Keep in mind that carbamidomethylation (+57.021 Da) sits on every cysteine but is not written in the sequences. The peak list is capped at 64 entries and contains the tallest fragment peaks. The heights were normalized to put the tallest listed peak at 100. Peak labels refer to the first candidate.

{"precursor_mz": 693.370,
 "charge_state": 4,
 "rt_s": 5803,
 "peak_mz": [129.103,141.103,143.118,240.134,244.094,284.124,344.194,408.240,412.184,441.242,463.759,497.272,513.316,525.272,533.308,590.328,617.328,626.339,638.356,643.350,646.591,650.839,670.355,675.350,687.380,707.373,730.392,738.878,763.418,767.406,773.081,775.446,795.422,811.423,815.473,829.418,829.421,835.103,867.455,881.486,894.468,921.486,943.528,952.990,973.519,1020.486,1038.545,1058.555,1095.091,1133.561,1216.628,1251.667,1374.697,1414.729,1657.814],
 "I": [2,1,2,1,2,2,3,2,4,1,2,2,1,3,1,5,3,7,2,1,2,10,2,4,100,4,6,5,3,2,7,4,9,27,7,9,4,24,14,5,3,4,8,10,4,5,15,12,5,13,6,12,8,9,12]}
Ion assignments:
  533.31 y5
  590.33 y6 +G
  687.38 y7 +P
  344.19 y7(2+)
  815.47 y8 +K
  408.24 y8(2+)
  943.53 y9 +Q
  1058.56 y10 +D
  675.35 y12(2+) +YQ
  1038.55 y19(2+)
  1095.09 y20(2+) +I
  730.39 y20(3+)
  773.08 y21(3+) +Q
  1216.63 y22(2+) +D
  811.42 y22(3+)
  835.10 y23(3+) +A
  867.46 y24(3+) +P
  650.84 y24(4+)
  670.36 y7-NH3
  463.76 y9-NH3(2+)
  143.12 a2
  244.09 internal DQ
  284.12 internal PAD
  412.18 internal PADQ
  638.36 internal PADQIL
Likeliest peptide: GLPADQILSRPTTAYQDQKPGTSGLR 99%
PTMs: none | Calculated monoisotopic mass: 2769.4410 Da | Bonds covered: 13 of 25 | From protein: phosphoglucomutase (alpha-D-glucose-1,6-bisphosphate-dependent) (BN1205_033350, A0A0F7USE7) | Location: 25-50 | Observed mass: 2769.451 Da

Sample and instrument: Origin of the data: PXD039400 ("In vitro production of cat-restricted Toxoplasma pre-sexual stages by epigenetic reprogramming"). Species listed for the study: Homo sapiens and Toxoplasma gondii RH. The sample: strain: RH AP2XII-1 mAID / AP2XI-2 mAID; material: infected human foreskin fibroblast cells; genotype: AP2XII-1 and AP2XI-2 conditional double knockdown (auxin-inducible degron); treatment: indole-3-acetic acid (AP2 depletion); time: 48 h; medium: DMEM with 10% fetal bovine serum. Digestion enzyme: trypsin. MS/MS acquired on Q Exactive HF.